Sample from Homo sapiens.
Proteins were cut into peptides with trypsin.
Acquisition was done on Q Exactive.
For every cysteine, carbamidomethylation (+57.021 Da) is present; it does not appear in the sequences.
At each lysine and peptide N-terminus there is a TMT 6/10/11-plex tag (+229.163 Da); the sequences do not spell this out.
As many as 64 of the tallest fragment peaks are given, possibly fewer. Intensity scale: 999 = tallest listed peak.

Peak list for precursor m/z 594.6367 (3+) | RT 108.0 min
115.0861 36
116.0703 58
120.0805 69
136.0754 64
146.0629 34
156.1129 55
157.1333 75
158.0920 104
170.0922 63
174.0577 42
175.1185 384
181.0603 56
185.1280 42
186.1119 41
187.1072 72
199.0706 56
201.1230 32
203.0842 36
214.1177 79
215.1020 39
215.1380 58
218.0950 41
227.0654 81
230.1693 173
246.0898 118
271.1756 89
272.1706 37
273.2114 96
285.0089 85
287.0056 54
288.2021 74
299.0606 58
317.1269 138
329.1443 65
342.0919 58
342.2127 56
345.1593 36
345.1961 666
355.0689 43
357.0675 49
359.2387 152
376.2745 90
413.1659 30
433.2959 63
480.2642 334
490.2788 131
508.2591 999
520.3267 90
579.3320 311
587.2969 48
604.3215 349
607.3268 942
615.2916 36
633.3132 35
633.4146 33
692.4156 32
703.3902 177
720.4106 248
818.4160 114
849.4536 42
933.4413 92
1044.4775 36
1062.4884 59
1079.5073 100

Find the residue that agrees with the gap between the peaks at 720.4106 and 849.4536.
It works out to 129.0430, which fits glutamate (E) (residue mass 129.0426).

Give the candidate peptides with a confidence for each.
DYVIEDDVNMAIR (99%)

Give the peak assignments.
508.2591 b2
607.3268 b3
345.1961 b1
175.1185 y1
604.3215 y5
480.2642 a2
579.3320 a3
720.4106 b4
703.3902 y6
230.1693 whole tag
359.2387 y3
317.1269 NMA internal
490.2788 y4
246.0898 NM internal
818.4160 y7
158.0920 y1-NH3
1079.5073 b7
933.4413 y8
271.1756 y2-NH3
214.1177 VN internal
157.1333 AI-CO internal
288.2021 y2
187.1072 DV-CO internal
329.1443 DVN internal
136.0754 immonium Y
1062.4884 y9
342.2127 y3-NH3
587.2969 y5-NH3
849.4536 b5
185.1280 AI internal
218.0950 NM-CO internal
215.1020 DV internal
345.1593 VNM internal
1044.4775 y9-H2O
203.0842 MA internal
692.4156 a4

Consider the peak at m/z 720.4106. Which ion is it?
The signal at m/z 720.4106 is annotated b4: the first 4 residues (DYVI), charge 1+.